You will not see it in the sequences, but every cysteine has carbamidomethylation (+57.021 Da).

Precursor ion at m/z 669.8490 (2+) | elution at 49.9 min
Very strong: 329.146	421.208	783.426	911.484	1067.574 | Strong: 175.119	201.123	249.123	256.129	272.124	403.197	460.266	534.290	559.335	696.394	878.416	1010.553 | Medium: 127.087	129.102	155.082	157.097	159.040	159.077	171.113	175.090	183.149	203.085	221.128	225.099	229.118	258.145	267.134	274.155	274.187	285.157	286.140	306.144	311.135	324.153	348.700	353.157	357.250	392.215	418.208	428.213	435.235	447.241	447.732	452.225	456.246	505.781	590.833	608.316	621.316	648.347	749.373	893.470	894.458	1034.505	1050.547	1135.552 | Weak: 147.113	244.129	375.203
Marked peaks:
175.119  y1
274.187  y2
460.266  y3
559.335  y4
696.394  y5
348.700  y5(2+)
783.426  y6
392.215  y6(2+)
911.484  y7
456.246  y7(2+)
1010.553  y8
505.781  y8(2+)
1067.574  y9
534.290  y9(2+)
590.833  y10(2+)
159.040  b1
272.124  b2
329.146  b3
428.213  b4
893.470  y7-18
894.458  y7-17
447.241  y7-18(2+)
447.732  y7-17(2+)
1050.547  y9-17
311.135  b3-18
244.129  a2
129.102  int. GV-28
157.097  int. GV
171.113  int. IG
225.099  int. SH
285.157  int. GVQ
353.157  int. QSH
452.225  int. VQSH
Proposed peptide: (carb)-DIGVQSHVWVR
P(correct): 99%
Other possibilities: none close
PTMs: carbamylation on the N-terminus
Formula: C59H91N19O17
Calculated mass: 1337.6840 Da
Precursor error: -0.4 ppm
Explained intensity: 64%
Bond coverage: 10 of 10
Protein: Diacylglycerol kinase alpha (DGKA, P23743)
Residues whose order the peaks leave open: none

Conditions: Organism(s): Homo sapiens. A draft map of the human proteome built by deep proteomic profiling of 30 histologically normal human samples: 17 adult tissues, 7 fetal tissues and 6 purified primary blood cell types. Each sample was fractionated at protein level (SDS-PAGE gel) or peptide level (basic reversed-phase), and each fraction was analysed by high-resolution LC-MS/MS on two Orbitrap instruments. Conditions of this sample: clinical group: histologically normal; time: adult; material: CD4+ T cells; extract: basic reversed-phase peptide fractionation; method: basic reversed-phase fractionation, LTQ Orbitrap Elite; fraction: 08. Protease for the digest: trypsin. Ions fragmented via HCD.